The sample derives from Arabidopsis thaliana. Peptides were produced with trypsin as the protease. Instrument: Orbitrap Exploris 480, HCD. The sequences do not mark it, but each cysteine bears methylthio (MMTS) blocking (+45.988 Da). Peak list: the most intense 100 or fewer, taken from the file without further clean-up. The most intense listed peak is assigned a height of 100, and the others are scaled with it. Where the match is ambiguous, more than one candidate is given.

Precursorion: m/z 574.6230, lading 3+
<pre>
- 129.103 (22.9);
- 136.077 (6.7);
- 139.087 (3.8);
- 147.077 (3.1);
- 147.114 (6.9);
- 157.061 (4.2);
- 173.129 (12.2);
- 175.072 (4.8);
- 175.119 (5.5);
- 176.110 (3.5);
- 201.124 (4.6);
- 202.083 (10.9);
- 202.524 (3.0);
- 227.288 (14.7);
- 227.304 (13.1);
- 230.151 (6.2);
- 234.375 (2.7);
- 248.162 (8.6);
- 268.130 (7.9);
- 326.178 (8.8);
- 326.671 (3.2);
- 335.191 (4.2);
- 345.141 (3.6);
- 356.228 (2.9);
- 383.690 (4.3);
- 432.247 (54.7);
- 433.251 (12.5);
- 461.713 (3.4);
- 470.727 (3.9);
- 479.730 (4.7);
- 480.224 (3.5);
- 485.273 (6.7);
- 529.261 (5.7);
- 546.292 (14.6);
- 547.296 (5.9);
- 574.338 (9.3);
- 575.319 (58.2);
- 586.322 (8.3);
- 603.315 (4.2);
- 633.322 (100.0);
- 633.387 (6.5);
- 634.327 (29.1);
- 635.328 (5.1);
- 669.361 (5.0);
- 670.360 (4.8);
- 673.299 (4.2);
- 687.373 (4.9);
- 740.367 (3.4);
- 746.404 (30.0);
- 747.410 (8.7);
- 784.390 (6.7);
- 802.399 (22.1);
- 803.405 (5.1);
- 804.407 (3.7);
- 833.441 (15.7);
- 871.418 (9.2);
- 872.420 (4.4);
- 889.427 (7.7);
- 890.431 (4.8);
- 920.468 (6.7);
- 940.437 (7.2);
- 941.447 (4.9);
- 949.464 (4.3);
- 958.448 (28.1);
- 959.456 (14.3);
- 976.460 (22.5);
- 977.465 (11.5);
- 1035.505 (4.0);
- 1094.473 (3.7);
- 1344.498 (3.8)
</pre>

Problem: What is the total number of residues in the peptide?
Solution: 16 residues in total.

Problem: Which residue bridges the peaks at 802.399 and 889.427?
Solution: A gap of 87.028 fits serine (S), residue mass 87.032.

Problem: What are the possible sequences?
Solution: KLNETTDSSISNPSTK
Estimated probability: 99%

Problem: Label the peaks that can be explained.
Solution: 633.322 y6+, 432.247 y4+, 746.404 y7+, 634.327 y6+ isotope, 958.448 b9-H2O+, 129.103 y1-H2O+, 976.460 b9+, 802.399 b7+, 833.441 y8+, 546.292 y5+, 959.456 b9-H2O+ isotope, 433.251 y4+ isotope, 173.129 int. SI-CO, 977.465 b9+ isotope, 202.083 int. SN, 871.418 b8-H2O+, 747.410 y7+ isotope, 248.162 y2+, 586.322 b5+, 889.427 b8+, 147.114 y1+, 485.273 b4+, 784.390 b7-H2O+, 920.468 y9+, 230.151 y2-H2O+, 547.296 y5+ isotope, 529.261 y5-NH3+, 635.328 y6+ 2nd isotope, 803.405 b7+ isotope, 669.361 b6-H2O+, 687.373 b6+, 175.072 int. SS, 890.431 b8+ isotope, 479.730 b9-H2O++, 201.124 int. SI, 872.420 b8-H2O+ isotope, 335.191 y3+, 157.061 int. SS-H2O, 1035.505 y10+, 804.407 b7+ 2nd isotope, 345.141 int. NET, 480.224 b9-NH3++, 147.077 int. SS-CO, 356.228 b3+